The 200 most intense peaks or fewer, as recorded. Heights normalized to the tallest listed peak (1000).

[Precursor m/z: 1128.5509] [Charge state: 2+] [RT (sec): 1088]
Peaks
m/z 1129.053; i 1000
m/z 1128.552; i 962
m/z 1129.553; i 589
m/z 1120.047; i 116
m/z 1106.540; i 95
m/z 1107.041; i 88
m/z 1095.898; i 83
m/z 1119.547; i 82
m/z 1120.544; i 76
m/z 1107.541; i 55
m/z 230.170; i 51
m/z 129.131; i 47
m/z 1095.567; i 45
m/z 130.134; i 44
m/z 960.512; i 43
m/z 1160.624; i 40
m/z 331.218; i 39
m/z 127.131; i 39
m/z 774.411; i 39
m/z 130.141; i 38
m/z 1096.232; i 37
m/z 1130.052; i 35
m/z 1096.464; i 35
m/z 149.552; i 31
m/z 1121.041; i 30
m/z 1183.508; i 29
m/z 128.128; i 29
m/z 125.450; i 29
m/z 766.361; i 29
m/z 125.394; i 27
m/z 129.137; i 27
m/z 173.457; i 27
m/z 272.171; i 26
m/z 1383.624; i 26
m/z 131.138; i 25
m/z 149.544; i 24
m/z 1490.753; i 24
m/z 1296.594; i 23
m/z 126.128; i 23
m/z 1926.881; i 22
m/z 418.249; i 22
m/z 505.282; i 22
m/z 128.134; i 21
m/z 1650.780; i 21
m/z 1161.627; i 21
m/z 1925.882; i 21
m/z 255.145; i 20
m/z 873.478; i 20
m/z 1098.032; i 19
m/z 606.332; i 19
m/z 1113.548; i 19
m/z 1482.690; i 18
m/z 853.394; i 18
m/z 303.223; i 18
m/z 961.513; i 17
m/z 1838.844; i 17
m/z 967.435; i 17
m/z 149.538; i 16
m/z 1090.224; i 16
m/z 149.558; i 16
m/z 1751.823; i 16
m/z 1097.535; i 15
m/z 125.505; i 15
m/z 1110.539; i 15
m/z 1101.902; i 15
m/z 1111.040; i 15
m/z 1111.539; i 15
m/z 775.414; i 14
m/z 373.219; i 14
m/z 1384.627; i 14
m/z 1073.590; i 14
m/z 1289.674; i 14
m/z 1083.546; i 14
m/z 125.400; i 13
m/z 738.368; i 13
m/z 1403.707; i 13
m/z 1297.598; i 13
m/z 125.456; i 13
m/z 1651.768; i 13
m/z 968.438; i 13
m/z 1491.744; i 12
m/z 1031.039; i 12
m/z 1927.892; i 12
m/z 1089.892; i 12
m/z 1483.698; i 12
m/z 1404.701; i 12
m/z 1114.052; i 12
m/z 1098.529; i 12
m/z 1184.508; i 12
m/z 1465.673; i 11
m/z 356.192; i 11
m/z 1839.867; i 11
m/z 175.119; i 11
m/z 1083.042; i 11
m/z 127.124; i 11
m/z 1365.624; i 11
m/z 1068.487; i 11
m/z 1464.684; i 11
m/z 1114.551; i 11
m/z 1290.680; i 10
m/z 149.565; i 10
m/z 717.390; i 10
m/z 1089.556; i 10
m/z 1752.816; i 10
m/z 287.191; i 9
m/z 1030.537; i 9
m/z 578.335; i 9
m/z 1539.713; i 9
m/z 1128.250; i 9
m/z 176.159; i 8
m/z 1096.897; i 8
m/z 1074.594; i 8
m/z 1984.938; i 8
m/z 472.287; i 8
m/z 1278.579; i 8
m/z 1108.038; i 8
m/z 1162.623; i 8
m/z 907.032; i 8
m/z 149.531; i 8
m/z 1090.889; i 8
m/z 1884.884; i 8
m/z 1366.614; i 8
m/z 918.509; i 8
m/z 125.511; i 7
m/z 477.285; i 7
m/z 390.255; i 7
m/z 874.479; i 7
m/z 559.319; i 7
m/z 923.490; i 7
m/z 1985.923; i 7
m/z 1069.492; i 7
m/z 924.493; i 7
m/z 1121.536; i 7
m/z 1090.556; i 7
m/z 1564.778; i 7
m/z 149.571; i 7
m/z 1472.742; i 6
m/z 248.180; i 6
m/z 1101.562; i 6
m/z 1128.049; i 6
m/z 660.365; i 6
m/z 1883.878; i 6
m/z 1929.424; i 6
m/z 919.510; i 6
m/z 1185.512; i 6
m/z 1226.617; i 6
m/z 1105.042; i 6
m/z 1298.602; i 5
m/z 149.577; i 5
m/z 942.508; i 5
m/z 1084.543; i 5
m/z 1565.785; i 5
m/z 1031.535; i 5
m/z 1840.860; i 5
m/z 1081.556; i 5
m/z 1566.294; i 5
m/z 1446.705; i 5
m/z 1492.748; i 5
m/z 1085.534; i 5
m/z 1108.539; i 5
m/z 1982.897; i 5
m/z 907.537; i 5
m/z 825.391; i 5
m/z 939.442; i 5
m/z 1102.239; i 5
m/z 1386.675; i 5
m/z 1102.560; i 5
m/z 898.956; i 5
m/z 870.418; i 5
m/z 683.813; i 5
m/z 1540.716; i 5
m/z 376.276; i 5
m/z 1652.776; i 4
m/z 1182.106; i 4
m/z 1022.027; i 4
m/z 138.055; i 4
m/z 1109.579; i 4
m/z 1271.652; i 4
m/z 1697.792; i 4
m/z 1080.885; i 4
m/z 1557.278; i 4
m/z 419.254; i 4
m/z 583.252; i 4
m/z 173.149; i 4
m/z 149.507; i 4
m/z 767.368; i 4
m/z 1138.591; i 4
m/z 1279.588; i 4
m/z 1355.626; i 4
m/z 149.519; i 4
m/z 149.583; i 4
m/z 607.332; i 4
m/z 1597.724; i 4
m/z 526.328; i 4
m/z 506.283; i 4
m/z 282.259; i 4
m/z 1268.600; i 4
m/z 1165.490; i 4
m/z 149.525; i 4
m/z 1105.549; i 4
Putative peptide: (tmt)-TSSTC(cam)SNESLSVGGTSVTPR, probability 0.99
Modifications: a TMT 6/10/11-plex tag on the N-terminus and carbamidomethylation on C5 | Intensity explained: 77% | Bond coverage: 19 of 19 | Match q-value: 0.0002 | From protein: TBC1 domain family member 4 (TBC1D4, O60343) | Position in protein: 749-768 | Protein's organism: Homo sapiens | Precursor neutral mass: 2255.087 Da | Order not shown by the fragments: none
Peak assignments: 126.128 tag reporter, 127.124 tag reporter, 127.131 tag reporter, 128.128 tag reporter, 128.134 tag reporter, 129.131 tag reporter, 129.137 tag reporter, 130.134 tag reporter, 130.141 tag reporter, 131.138 tag reporter, 175.119 y1, 230.170 cleaved tag, 255.145 y2-NH3, 272.171 y2, 303.223 a1, 331.218 b1, 356.192 y3-NH3, 373.219 y3, 390.255 a2, 418.249 b2, 419.254 b2 isotope, 472.287 y4, 477.285 a3, 505.282 b3, 506.283 b3 isotope, 559.319 y5, 578.335 a4, 606.332 b4, 607.332 b4 isotope, 660.365 y6, 717.390 y7, 738.368 a5, 766.361 b5, 767.368 b5 isotope, 774.411 y8, 775.414 y8 isotope, 825.391 a6, 853.394 b6, 873.478 y9, 874.479 y9 isotope, 939.442 a7, 942.508 y10-H2O, 960.512 y10, 961.513 y10 isotope, 967.435 b7, 968.438 b7 isotope, 1073.590 y11, 1074.594 y11 isotope, 1119.547 precursor-H2O 2+, 1120.047 precursor-H2O 2+ isotope, 1120.544 precursor-H2O 2+ 2nd isotope, 1121.041 precursor-H2O 2+ 3rd isotope, 1128.552 precursor 2+, 1129.053 precursor 2+ isotope, 1129.553 precursor 2+ 2nd isotope, 1130.052 precursor 2+ 3rd isotope, 1160.624 y12, 1161.627 y12 isotope, 1162.623 y12 2nd isotope, 1165.490 b9-H2O, 1183.508 b9, 1184.508 b9 isotope, 1185.512 b9 2nd isotope, 1268.600 a10, 1271.652 y13-H2O, 1278.579 b10-H2O, 1279.588 b10-H2O isotope, 1289.674 y13, 1290.680 y13 isotope, 1296.594 b10, 1297.598 b10 isotope, 1298.602 b10 2nd isotope, 1355.626 a11, 1365.624 b11-H2O, 1383.624 b11, 1384.627 b11 isotope, 1386.675 y14-NH3, 1403.707 y14, 1404.701 y14 isotope, 1464.684 b12-H2O, 1465.673 b12-NH3, 1472.742 y15-H2O, 1482.690 b12, 1483.698 b12 isotope, 1490.753 y15, 1491.744 y15 isotope, 1492.748 y15 2nd isotope, 1539.713 b13, 1540.716 b13 isotope, 1650.780 y16, 1697.792 b15, 1751.823 y17, 1752.816 y17 isotope, 1838.844 y18, 1883.878 b17, 1884.884 b17 isotope, 1925.882 y19, 1926.881 y19 isotope, 1927.892 y19 2nd isotope, 1984.938 b18

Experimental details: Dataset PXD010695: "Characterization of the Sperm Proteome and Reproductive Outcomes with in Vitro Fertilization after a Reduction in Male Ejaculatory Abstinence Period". organism=Homo sapiens. The sample: material: sperm from semen; clinical group: normal. Protease for the digest: trypsin. Tandem mass spectra were obtained on Orbitrap Fusion by means of HCD fragmentation.